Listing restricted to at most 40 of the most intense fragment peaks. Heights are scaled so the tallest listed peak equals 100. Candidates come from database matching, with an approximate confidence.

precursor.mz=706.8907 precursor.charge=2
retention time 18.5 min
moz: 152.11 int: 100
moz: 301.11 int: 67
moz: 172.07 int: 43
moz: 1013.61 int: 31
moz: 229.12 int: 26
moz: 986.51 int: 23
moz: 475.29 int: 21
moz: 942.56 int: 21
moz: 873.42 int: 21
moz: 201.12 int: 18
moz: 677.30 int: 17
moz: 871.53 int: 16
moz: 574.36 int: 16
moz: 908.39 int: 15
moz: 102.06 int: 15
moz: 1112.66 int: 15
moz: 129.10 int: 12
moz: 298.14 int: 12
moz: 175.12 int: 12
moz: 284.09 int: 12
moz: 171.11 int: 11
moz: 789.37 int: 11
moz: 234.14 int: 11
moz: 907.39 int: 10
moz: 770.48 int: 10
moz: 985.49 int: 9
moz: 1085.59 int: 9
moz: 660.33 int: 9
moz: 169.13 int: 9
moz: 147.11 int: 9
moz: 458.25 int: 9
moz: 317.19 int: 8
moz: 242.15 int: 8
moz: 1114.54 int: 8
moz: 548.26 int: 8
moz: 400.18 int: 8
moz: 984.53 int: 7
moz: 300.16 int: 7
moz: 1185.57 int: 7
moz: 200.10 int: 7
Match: NGEVAATK[Crotonyl]VGALSK
Posterior probability: 0.99
PTMs: crotonylation on K8; Elemental formula: C61H105N17O21; Error: -0.2 ppm; Explained intensity: 55%; Backbone bonds with an ion: 10 of 13; Order taken from the database: N1-G2, G10-L12
Fragment assignments: b(3) (301.11), b(2) (172.07), y(10) (1013.61), int(EV) (229.12), y(5) (475.29), y(9) (942.56), int(LS) (201.12), y(8) (871.53), y(6) (574.36), Imm-E (102.06), y(11) (1112.66), y(1)-18 (129.10), b(3)-17 (284.09), int(VA) (171.11), y(2) (234.14), y(7) (770.48), y(1) (147.11), int(VAA) (242.15), b(4) (400.18), int(EVA) (300.16)

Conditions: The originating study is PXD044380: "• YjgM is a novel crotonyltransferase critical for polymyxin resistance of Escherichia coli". The sample under study is from Escherichia coli. Sample conditions: material: whole-cell protein; genotype: wild type; extract: crotonyl-lysine peptide enrichment. Enzymatic digestion was performed using trypsin. Spectra were acquired by HCD fragmentation; the instrument was Q Exactive.